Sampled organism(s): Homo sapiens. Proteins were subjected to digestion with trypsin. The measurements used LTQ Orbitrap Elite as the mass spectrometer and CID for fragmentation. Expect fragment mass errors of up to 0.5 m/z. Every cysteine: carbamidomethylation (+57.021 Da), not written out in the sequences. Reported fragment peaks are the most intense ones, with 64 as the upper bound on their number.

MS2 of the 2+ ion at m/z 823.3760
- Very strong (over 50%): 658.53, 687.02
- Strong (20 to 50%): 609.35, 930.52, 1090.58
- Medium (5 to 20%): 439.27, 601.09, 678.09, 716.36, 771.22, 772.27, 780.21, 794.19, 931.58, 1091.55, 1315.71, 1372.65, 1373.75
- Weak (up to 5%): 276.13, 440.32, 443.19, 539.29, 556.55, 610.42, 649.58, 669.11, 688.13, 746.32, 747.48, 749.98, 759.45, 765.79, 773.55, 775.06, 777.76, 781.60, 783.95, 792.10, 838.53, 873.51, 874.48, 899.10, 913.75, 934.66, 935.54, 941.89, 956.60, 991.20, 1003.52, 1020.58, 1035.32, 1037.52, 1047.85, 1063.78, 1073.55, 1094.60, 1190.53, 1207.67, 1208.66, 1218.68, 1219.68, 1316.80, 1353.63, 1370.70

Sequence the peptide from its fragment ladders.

Precursor (2+) at m/z 823.3760: neutral mass 1644.737 Da.

y series, reading in from the C-terminus, initial value water plus a proton (19.018):
y2 276.13: +257.11 = a gap that may be A + W, or C(+57.02) + P, or E + K/Q, or R + T (this step gives no order)
y3 439.27: +163.14 = Y
y5 609.35: +170.08 = a gap that may be A + V, or G + L/I (this step gives no order)
y6 772.27: +162.92 = Y
y7 873.51: +101.24 = T
y8 930.52: +57.01 = G
y9 1090.58: +160.06 = C(+57.02)
y10 1218.68: +128.10 = K/Q
y11 1315.71: +97.03 = P
y12 1372.65: +56.94 = G
End of the y ladder to MH+: 273.09 = a gap that may be C(+57.02) + L/I, or S + W (this step gives no order)

b ions: N-terminus first, starting mass one proton (1.007):
b(n) 716.36: +715.35 = a gap that this step does not resolve
b(n) 874.48: +158.12 = a gap that may be A + S, or G + T (this step gives no order)
b(n) 1037.52: +163.04 = Y
b(n) 1094.60: +57.08 = G
b(n) 1207.67: +113.07 = L/I
b(n) 1370.70: +163.03 = Y
Spacing between the final b ion and MH+ minus water: 257.03 = a gap that may be A + W, or C(+57.02) + P, or E + K/Q, or R + T (this step gives no order)

Putting the steps together: [gap 273.09]GP(K/Q)CGTYGLY[gap 257.11]. This is not a full sequence. L = Leu or Ile.

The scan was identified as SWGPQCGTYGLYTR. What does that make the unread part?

SW accounts for the 273.09 gap (calc. 273.111).
TR accounts for the 257.11 gap (calc. 257.149).
The peptide's calculated mass is 1644.735 Da.

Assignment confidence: very strong, 99%
Matched peaks:
687.02 y12^2+
658.53 y11^2+
1090.58 y9
930.52 y8
609.35 y5
772.27 y6
678.09 y12-H2O^2+
439.27 y3
1091.55 y9 isotope
1372.65 y12
1373.75 y12 isotope
716.36 b6
1315.71 y11
931.58 y8 isotope
610.42 y5 isotope
1218.68 y10
1207.67 b11
1037.52 b9
1353.63 b12-NH3
1316.80 y11 isotope
539.29 b5-NH3
1219.68 y10 isotope
874.48 b8
873.51 y7
276.13 y2
1094.60 b10
440.32 y3 isotope
1073.55 y9-NH3
1190.53 b11-NH3
1370.70 b12
1208.66 b11 isotope